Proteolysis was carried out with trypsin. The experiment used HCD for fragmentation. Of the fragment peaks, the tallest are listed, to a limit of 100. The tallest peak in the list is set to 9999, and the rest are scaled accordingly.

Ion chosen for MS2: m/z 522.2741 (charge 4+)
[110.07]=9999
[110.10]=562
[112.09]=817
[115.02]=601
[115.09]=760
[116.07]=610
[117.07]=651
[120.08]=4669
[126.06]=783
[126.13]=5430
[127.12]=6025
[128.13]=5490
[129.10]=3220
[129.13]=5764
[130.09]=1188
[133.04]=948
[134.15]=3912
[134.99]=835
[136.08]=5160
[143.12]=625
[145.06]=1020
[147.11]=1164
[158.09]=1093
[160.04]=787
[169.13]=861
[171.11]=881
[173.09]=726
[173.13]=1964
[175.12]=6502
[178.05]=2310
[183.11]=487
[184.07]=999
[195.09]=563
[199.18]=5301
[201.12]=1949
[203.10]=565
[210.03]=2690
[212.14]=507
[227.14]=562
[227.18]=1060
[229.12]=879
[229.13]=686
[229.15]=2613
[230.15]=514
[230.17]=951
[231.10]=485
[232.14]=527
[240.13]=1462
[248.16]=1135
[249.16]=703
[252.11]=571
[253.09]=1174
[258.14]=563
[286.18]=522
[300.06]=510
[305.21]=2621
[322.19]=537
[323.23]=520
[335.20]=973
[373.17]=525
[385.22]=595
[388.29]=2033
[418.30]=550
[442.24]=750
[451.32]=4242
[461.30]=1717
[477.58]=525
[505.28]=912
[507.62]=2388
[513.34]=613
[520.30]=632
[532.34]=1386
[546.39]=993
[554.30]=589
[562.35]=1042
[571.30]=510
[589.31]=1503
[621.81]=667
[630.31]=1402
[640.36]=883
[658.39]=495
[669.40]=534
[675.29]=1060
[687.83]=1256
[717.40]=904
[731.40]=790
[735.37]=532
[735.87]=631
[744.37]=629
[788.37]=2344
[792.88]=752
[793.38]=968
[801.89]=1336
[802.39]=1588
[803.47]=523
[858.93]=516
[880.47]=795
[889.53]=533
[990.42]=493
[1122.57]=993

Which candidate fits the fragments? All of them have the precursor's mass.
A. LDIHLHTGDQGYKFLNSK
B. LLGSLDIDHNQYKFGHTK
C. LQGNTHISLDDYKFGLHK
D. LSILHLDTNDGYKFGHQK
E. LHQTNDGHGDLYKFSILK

B
Matched ions (b and y): 3 for A, 13 for B, 3 for C, 3 for D and 1 for E.

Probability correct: 99%
Peak labels:
110.07 imm. H
199.18 a2
136.08 imm. Y
120.08 imm. F
129.10 y1-H2O
802.39 y13^2 iso1
589.31 y5
240.13 internal LGS-H2O
630.31 y10^2
801.89 y13^2
687.83 y11^2
130.09 y1-NH3
147.11 y1
248.16 y2
227.18 b2
1122.57 y9
793.38 y13-NH3^2
717.40 y6
880.47 y7
792.88 y13-H2O^2
442.24 y4
735.87 y12-H2O^2 iso1
744.37 y12^2
116.07 y2-NH3^2
385.22 y3
258.14 internal LGS
735.37 y12-H2O^2
373.17 internal GSLD
230.15 y2-H2O
571.30 y5-H2O